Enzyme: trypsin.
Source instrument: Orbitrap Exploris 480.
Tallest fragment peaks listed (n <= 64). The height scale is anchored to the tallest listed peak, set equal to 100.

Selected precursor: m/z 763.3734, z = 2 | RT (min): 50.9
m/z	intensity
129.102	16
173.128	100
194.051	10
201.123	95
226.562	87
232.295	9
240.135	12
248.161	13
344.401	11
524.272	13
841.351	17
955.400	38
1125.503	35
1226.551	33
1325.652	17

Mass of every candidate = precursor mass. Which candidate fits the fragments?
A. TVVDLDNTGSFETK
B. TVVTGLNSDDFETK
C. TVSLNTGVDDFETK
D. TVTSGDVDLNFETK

B = TVVTGLNSDDFETK.

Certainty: 0.99
Identified fragments: 173.128 [a2]; 201.123 [b2]; 955.400 [y8]; 1125.503 [y10]; 1226.551 [y11]; 841.351 [y7]; 129.102 [y1-18]; 524.272 [y4]; 248.161 [y2]